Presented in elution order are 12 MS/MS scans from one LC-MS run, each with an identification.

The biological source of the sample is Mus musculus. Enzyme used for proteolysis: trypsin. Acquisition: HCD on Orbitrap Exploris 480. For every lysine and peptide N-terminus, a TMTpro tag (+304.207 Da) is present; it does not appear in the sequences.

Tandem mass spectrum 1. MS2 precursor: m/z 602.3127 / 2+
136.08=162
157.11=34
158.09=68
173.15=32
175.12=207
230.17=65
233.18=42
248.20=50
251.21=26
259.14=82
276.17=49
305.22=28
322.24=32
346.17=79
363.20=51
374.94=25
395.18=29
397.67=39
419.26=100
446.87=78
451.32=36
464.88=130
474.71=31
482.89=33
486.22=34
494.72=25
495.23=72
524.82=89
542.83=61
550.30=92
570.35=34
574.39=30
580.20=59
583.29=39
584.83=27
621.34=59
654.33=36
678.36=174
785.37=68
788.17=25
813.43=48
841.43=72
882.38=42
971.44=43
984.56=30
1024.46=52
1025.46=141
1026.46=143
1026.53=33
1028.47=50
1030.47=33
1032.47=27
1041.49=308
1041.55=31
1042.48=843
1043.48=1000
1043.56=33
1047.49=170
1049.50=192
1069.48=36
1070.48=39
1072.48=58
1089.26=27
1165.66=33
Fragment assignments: 136.08 Imm-Y | 157.11 y1-H2O | 158.09 y1-NH3 | 175.12 y1 | 259.14 y2-NH3 | 276.17 y2 | 305.22 whole tag | 346.17 y3-NH3 | 363.20 y3 | 419.26 b1 | 550.30 b2 | 583.29 y5 | 621.34 b3 | 654.33 y6 | 678.36 b4 | 785.37 y7 | 813.43 a5 | 841.43 b5
Putative IDs: {"NMAGYSTR": 0.99}
Backbone bonds with an ion: 7 of 7 | Protein's organism: Mus musculus

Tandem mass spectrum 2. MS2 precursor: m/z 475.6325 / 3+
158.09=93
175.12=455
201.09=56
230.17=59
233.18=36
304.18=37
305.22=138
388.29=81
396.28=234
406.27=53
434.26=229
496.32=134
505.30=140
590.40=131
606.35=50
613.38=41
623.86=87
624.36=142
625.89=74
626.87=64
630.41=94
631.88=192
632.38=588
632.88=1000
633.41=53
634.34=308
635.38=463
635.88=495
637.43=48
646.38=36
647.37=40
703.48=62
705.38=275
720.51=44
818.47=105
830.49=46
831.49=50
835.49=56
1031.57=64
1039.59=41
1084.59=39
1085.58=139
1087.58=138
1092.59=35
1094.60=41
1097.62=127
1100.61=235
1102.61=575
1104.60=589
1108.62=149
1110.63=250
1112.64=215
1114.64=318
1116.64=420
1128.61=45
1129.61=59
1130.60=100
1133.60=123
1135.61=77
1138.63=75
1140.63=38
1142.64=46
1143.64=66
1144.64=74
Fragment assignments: 158.09 y1-NH3 | 175.12 y1 | 305.22 whole tag | 396.28 y4^2 | 406.27 a1 | 434.26 b1 | 496.32 y6^2 | 505.30 b2 | 590.40 y2-NH3 | 606.35 a3 | 625.89 b6^2 | 634.34 b3 | 703.48 y3-NH3 | 705.38 b4 | 720.51 y3 | 818.47 b5
Putative IDs: {"EAEALKR": 0.99}
Backbone bonds with an ion: 6 of 6 | Protein's organism: Mus musculus

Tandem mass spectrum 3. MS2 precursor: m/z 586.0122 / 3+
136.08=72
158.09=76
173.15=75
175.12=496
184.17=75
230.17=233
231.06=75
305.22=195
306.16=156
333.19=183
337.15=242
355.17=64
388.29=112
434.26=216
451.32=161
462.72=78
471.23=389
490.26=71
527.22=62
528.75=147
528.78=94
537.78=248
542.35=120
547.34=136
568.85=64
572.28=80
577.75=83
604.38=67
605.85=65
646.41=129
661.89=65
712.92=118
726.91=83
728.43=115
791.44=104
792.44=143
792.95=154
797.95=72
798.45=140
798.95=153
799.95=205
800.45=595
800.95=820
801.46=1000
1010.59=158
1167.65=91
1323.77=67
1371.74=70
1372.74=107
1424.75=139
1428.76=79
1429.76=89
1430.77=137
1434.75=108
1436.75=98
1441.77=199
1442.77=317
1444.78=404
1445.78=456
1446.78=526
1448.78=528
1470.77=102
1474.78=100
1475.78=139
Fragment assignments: 158.09 y1-NH3 | 175.12 y1 | 305.22 whole tag | 333.19 y3 | 434.26 b1 | 547.34 b2 | 604.38 b5^2 | 646.41 b3 | 661.89 y9^2
Putative IDs: {"ELVEKSEASR": 0.90}
Backbone bonds with an ion: 6 of 9

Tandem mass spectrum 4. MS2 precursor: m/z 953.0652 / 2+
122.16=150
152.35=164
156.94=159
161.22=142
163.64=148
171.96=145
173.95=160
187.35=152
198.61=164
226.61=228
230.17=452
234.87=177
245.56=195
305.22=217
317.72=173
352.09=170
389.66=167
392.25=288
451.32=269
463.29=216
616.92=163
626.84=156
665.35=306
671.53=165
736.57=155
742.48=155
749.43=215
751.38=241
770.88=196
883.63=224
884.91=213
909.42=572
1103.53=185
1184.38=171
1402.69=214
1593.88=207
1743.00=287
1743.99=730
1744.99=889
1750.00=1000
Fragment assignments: 305.22 whole tag | 392.25 b1 | 451.32 y1 | 463.29 b2 | 665.35 b4 | 883.63 y2 | 909.42 b6
Putative IDs: {"SASDEDLKK": 0.99}
Backbone bonds with an ion: 6 of 8 | Protein's organism: Mus musculus

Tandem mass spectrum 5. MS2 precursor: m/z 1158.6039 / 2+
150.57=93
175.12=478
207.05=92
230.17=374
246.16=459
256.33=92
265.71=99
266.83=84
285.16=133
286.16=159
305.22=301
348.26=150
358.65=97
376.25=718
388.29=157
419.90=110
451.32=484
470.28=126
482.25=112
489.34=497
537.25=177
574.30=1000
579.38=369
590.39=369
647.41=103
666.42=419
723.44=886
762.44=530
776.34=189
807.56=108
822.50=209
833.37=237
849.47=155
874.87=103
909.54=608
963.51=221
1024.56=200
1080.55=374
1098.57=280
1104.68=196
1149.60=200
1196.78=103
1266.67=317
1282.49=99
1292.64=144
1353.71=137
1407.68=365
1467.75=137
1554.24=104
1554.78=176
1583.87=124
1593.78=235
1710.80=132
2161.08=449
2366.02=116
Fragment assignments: 305.22 whole tag | 348.26 a1 | 376.25 b1 | 451.32 y1 | 489.34 b2 | 579.38 y2 | 590.39 b3 | 647.41 b4 | 666.42 y3 | 723.44 y4 | 762.44 b5 | 822.50 y5 | 849.47 b6 | 909.54 y6 | 963.51 b7 | 1024.56 y7 | 1149.60 precursor-H2O^2 | 1266.67 y10 | 1292.64 b11 | 1353.71 y11 | 1407.68 b12 | 1467.75 y12 | 1554.78 y13 | 1593.78 b14
Putative IDs: {"ALTGDSNSGGQDSVGSQK": 0.99}
Backbone bonds with an ion: 15 of 17 | Protein's organism: Mus musculus

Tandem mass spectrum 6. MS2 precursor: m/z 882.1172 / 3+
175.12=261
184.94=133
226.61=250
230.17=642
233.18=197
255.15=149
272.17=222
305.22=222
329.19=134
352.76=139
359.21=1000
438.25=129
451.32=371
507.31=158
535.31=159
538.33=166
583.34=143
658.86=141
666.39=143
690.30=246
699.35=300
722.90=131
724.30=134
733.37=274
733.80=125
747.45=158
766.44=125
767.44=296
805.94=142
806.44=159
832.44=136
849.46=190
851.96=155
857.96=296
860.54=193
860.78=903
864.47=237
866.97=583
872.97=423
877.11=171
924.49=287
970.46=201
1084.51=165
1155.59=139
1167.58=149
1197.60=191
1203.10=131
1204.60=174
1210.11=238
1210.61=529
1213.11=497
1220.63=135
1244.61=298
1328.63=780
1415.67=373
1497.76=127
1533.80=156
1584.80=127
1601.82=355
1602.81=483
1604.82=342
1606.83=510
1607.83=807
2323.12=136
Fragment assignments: 175.12 y1 | 255.15 y2-NH3 | 272.17 y2 | 305.22 whole tag | 359.21 y3 | 507.31 a2 | 535.31 b2 | 658.86 b6^2 | 699.35 y6 | 733.37 b4-CH4SO | 860.78 precursor-CH4SO^3 | 924.49 y14^2 | 970.46 y9 | 1084.51 y10 | 1328.63 y12 | 1415.67 y13
Putative IDs: {"TEM[Oxidation]DKSPFNSPSPQDSPR": 0.99}
Backbone bonds with an ion: 10 of 17 | Protein's organism: Mus musculus

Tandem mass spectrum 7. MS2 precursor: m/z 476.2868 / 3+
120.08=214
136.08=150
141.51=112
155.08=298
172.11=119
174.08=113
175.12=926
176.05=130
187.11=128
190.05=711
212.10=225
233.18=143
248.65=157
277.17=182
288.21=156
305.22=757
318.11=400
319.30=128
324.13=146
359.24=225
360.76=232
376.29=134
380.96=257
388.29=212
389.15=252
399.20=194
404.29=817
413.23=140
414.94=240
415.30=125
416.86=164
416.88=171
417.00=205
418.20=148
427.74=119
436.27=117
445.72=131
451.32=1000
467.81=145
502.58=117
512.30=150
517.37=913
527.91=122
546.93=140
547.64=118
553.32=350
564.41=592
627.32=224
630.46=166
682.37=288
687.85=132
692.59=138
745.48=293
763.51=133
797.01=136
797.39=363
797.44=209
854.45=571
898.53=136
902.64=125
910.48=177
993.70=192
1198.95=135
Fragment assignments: 175.12 y1 | 248.65 y4^2 | 277.17 y5^2 | 288.21 y2 | 305.22 whole tag | 324.13 int. EGH | 359.24 y3 | 376.29 a1 | 399.20 y7^2 | 404.29 b1 | 517.37 b2 | 553.32 y5 | 630.46 b3 | 682.37 y6 | 745.48 b4 | 797.39 y7 | 910.48 y8
Putative IDs: {"VILDEGHAIR": 0.99}
Backbone bonds with an ion: 9 of 9 | Protein's organism: Mus musculus

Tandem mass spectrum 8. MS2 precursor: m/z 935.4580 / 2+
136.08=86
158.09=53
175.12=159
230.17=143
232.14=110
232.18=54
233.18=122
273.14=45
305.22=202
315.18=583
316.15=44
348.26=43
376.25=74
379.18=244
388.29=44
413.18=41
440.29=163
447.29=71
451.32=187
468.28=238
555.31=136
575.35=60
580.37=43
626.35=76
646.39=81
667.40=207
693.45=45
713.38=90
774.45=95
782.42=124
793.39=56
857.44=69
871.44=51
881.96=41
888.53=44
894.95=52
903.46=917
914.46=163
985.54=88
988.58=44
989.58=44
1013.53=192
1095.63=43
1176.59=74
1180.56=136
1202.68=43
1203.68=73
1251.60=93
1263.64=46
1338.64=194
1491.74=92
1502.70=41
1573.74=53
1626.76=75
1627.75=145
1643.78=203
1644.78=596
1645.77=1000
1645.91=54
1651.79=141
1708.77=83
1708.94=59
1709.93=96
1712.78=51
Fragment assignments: 136.08 Imm-Y | 158.09 y1-NH3 | 175.12 y1 | 232.14 y2 | 305.22 whole tag | 315.18 y3-CH4SO | 316.15 int. SLD | 379.18 y3 | 440.29 a1 | 468.28 b1 | 555.31 b2 | 626.35 b3 | 713.38 b4 | 793.39 y7-CH4SO | 857.44 b6 | 903.46 precursor-CH4SO^2 | 914.46 b7 | 985.54 a8 | 1013.53 b8 | 1176.59 b9 | 1180.56 y12-CH4SO | 1251.60 y13-CH4SO | 1263.64 b10 | 1338.64 y14-CH4SO | 1491.74 b12
Putative IDs: {"YSASGSGVYSLDM[Oxidation]GR": 0.99}
Backbone bonds with an ion: 12 of 14 | Protein's organism: Mus musculus

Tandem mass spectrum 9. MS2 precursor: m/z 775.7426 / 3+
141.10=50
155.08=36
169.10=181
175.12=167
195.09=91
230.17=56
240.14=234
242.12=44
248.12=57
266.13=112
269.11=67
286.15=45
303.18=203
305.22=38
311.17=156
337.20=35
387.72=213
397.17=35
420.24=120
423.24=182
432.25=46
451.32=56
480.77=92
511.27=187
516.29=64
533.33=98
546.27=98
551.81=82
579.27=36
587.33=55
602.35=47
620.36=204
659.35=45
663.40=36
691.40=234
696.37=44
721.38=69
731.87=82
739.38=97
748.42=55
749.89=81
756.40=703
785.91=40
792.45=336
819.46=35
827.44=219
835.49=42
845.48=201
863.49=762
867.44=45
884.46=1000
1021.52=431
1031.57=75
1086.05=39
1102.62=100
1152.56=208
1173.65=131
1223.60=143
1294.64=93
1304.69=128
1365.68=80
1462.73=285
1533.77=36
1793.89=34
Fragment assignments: 141.10 int. AP-CO | 169.10 int. AP | 175.12 y1 | 195.09 int. HG | 240.14 int. APA | 266.13 int. HGA | 269.11 int. MH | 286.15 y2-NH3 | 303.18 y2 | 305.22 whole tag | 311.17 int. APAA | 397.17 int. AMHG | 420.24 b1 | 511.27 y10^2 | 533.33 b2 | 546.27 y5 | 579.27 int. PAAAMH | 602.35 b3-H2O | 620.36 b3 | 659.35 y6 | 663.40 a4 | 691.40 b4 | 721.38 b12^2 | 731.87 y15^2 | 739.38 y7-NH3 | 749.89 b13^2 | 756.40 y7 | 792.45 b5 | 827.44 y8 | 835.49 a6 | 845.48 b6-H2O | 863.49 b6 | 867.44 y9-NH3 | 884.46 y9 | 1021.52 y10 | 1031.57 b8 | 1102.62 b9 | 1152.56 y11 | 1173.65 b10 | 1223.60 y12 | 1294.64 y13 | 1304.69 b11 | 1365.68 y14 | 1462.73 y15 | 1533.77 y16
Putative IDs: {"DLSATAPAAAMHGAPLGGEQR": 0.99}
Backbone bonds with an ion: 18 of 20 | Protein's organism: Mus musculus

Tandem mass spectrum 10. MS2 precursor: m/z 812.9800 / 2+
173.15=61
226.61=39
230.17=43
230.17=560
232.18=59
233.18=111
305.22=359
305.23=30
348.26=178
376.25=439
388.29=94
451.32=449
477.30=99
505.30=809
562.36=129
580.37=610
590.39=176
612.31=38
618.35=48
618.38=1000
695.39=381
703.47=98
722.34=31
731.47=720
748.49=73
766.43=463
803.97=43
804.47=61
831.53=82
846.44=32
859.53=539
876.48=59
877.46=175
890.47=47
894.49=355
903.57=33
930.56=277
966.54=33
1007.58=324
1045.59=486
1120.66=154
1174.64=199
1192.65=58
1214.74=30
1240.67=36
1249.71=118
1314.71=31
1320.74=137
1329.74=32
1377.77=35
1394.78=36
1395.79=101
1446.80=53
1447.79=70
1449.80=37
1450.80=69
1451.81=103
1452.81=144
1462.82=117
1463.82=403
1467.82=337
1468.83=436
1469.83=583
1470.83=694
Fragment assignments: 305.22 whole tag | 348.26 a1 | 376.25 b1 | 451.32 y1 | 477.30 a2 | 505.30 b2 | 562.36 y2-H2O | 580.37 y2 | 590.39 a3 | 618.38 b3 | 695.39 y3 | 703.47 a4 | 731.47 b4 | 766.43 y4 | 803.97 precursor-H2O^2 | 804.47 precursor-NH3^2 | 831.53 a5 | 859.53 b5 | 876.48 y5-H2O | 877.46 y5-NH3 | 894.49 y5 | 930.56 b6 | 1007.58 y6 | 1045.59 b7 | 1120.66 y7 | 1174.64 b8 | 1249.71 y8
Putative IDs: {"AELLQADEK": 0.99}
Backbone bonds with an ion: 8 of 8 | Protein's organism: Mus musculus

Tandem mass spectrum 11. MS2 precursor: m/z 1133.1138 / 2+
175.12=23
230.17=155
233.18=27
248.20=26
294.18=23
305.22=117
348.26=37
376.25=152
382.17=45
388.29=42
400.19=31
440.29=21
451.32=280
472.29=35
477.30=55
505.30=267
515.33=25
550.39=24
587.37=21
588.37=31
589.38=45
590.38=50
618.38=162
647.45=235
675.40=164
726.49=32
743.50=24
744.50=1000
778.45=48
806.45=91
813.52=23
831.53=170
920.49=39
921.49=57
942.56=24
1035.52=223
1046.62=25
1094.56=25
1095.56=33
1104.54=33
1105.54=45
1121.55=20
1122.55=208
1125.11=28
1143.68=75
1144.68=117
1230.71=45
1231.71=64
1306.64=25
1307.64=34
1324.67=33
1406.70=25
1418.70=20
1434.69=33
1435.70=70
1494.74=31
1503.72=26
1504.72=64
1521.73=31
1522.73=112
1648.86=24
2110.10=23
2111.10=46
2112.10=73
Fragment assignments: 294.18 int. PPV | 305.22 whole tag | 348.26 a1 | 376.25 b1 | 400.19 int. SPSQ | 451.32 y1 | 477.30 a2 | 505.30 b2 | 550.39 y2 | 590.38 a3 | 618.38 b3 | 647.45 y3 | 675.40 b4 | 726.49 y4-H2O | 744.50 y4 | 778.45 a5 | 806.45 b5 | 813.52 y5-H2O | 831.53 y5 | 920.49 b6 | 942.56 y6-NH3 | 1035.52 b7 | 1046.62 y7 | 1094.56 a8 | 1095.56 a8 isotope | 1104.54 b8-H2O | 1105.54 b8-H2O isotope | 1122.55 b8 | 1143.68 y8 | 1230.71 y9 | 1231.71 y9 isotope | 1306.64 b10 | 1307.64 b10 isotope | 1406.70 a11 | 1434.69 b11 | 1503.72 b12-H2O | 1521.73 b12
Putative IDs: {"AELGMNDSPSQSPPVK": 0.99}
Backbone bonds with an ion: 15 of 15

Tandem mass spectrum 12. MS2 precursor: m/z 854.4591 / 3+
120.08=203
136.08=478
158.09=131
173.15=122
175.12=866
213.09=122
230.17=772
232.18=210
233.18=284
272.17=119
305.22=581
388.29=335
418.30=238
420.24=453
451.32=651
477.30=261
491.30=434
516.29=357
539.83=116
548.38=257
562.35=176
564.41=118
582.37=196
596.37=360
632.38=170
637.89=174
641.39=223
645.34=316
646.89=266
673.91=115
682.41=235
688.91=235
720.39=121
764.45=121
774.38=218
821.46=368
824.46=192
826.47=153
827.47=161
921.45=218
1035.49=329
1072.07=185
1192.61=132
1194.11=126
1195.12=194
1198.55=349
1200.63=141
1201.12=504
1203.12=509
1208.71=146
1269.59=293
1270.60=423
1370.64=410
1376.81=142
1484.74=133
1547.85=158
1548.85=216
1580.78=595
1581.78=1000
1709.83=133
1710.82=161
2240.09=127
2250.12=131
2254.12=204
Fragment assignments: 120.08 Imm-F | 136.08 Imm-Y | 158.09 y1-NH3 | 175.12 y1 | 305.22 whole tag | 420.24 b1 | 491.30 b3^2 | 516.29 y4 | 539.83 b4^2 | 596.37 b5^2 | 637.89 b6-H2O^2 | 645.34 y5 | 646.89 b6^2 | 682.41 b7^2 | 774.38 y6 | 921.45 y7 | 1035.49 y8 | 1198.55 y9 | 1269.59 y10 | 1270.60 y10 isotope | 1370.64 y11 | 1580.78 y13 | 1581.78 y13 isotope | 1709.83 y14 | 1710.82 y14 isotope
Putative IDs: {"DKEPLTAYNFEEQVNR": 0.99}
Backbone bonds with an ion: 13 of 15 | Protein's organism: Mus musculus